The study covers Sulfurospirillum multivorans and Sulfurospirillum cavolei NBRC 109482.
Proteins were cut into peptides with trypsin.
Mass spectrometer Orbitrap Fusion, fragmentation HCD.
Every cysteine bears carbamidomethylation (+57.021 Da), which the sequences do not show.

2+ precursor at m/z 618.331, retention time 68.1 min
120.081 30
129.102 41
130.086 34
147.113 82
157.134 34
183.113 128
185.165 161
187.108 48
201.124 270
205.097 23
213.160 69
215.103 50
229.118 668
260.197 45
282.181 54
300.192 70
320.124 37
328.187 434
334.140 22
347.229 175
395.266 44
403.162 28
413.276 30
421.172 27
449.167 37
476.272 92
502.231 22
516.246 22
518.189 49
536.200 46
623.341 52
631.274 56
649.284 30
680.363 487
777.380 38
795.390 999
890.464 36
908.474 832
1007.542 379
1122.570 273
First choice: LDVLDGFESIK [0.99]
Modified residues: none; Formula: C56H90N12O19; Theoretical neutral mass: 1234.6445 Da; Backbone bonds with an ion: 10 of 10; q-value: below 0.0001; Protein: Adenylosuccinate synthetase (purA, A0AA86AP15); Position in protein: 327-337; Observed mass: 1234.647 Da
Marked peaks: immonium F = 120.081, y1-H2O = 129.102, y1-NH3 = 130.086, y1 = 147.113, internal VL-CO = 185.165, internal DV-CO = 187.108, a2 = 201.124, internal GF = 205.097, internal VL = 213.160, internal DV = 215.103, b2 = 229.118, y2 = 260.197, a3 = 300.192, internal DGF = 320.124, b3 = 328.187, internal GFE = 334.140, y3 = 347.229, internal GFES = 421.172, internal DGFE = 449.167, y4 = 476.272, y5 = 623.341, y6 = 680.363, y7-H2O = 777.380, y7 = 795.390, y8-H2O = 890.464, y8 = 908.474, y9 = 1007.542, y10 = 1122.570